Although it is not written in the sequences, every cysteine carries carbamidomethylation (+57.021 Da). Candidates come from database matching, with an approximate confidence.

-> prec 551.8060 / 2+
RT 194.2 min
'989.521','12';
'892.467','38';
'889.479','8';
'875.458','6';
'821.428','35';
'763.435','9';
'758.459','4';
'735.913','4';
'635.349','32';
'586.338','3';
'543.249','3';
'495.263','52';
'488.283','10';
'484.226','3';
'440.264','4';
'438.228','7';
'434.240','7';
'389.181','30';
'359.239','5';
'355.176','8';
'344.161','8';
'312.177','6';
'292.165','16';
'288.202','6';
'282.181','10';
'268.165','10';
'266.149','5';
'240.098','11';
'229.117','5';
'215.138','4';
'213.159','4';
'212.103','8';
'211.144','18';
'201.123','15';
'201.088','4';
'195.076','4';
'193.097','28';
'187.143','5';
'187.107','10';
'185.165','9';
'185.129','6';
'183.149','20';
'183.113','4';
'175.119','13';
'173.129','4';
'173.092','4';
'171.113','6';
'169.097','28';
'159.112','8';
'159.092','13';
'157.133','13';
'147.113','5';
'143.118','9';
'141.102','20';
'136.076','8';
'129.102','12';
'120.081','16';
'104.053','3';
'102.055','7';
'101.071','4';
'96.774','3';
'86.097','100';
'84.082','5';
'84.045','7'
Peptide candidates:
* LPAWFELAR [0.99]
Modified residues: none; Chemical formula: C54H79N13O12; Theoretical neutral mass: 1101.5971 Da; Precursor error: +0.3 ppm; Bond coverage: 7 of 8; Precursor neutral mass: 1101.597 Da; Order not shown by the fragments: L7-A8
Peak annotations: 86.097 (immonium L/I), 495.263 (y8 2+), 892.467 (y7), 821.428 (y6), 635.349 (y5), 169.097 (PA internal), 183.149 (a2), 141.102 (PA-CO internal), 211.144 (b2), 120.081 (immonium F), 157.133 (LA-CO internal), 159.092 (immonium W), 175.119 (y1), 989.521 (y8), 282.181 (b3), 488.283 (y4), 355.176 (PAW internal), 438.228 (y7-NH3 2+), 84.045 (immonium E-H2O), 102.055 (immonium E), 185.129 (LA internal), 359.239 (y3)

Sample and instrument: Digestion enzyme: trypsin. The mass spectrometer used was Q Exactive, with HCD as the fragmentation method.